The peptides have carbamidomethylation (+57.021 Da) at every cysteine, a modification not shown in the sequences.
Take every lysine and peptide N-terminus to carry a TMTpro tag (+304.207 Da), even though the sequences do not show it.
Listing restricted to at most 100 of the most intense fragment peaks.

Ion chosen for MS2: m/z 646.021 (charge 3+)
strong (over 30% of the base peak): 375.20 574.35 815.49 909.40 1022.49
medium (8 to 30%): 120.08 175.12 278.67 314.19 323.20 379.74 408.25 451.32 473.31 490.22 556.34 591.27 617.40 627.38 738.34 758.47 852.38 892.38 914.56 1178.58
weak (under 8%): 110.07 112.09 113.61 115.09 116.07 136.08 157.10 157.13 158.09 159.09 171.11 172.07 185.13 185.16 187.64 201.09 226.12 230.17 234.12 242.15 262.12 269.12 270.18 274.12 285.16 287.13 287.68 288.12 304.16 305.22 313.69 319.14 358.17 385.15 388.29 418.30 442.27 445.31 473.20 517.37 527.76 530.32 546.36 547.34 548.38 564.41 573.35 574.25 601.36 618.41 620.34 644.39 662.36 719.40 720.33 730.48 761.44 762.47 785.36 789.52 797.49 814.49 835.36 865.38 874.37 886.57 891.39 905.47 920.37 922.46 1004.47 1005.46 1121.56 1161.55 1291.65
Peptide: PATAIGVIGNFTDAER (secure)
PTMs: only the fixed ones
Formula: C79[13C]7H139N21[15N]2O27
Monoisotopic mass: 1935.0386 Da
Explained intensity: 77%
Backbone bonds with an ion: 14 of 15
Protein: Kinesin-1 heavy chain (KIF5B, P33176)
Position in protein: 403-418
Stretches of unproven order: P1-A2
Peak assignments: 112.09 Imm-R-NH3 | 120.08 Imm-F | 157.10 int(GV) | 157.13 int(AI-CO) | 158.09 y1-NH3 | 171.11 int(IG) | 172.07 int(GN) | 175.12 y1 | 185.13 int(AI) | 201.09 int(AE) | 234.12 int(NF-CO) | 242.15 int(AIG) | 262.12 int(NF) | 270.18 int(IGV) | 285.16 int(IGN) | 287.13 y2-NH3 | 288.12 int(TDA) | 304.16 y2 | 305.22 cleaved tag | 319.14 int(GNF) | 358.17 y3-NH3 | 375.20 y3 | 445.31 a2 | 473.20 y4-NH3 | 473.31 b2 | 490.22 y4 | 546.36 a3 | 556.34 b3-H2O | 574.25 y5-NH3 | 574.35 b3 | 591.27 y5 | 627.38 b4-H2O | 720.33 y6-H2O | 730.48 a5 | 738.34 y6 | 758.47 b5 | 797.49 b6-H2O | 815.49 b6 | 835.36 y7-NH3 | 852.38 y7 | 886.57 a7 | 891.39 y8-H2O | 892.38 y8-NH3 | 909.40 y8 | 914.56 b7 | 1004.47 y9-H2O | 1005.46 y9-NH3 | 1022.49 y9 | 1121.56 y10 | 1161.55 y11-NH3 | 1178.58 y11 | 1291.65 y12

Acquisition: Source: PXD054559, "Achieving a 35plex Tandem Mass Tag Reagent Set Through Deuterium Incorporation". In terms of species, the sample is from Homo sapiens. Sample conditions: material: cells. Proteolytic enzyme: trypsin. Peptides were fragmented with HCD.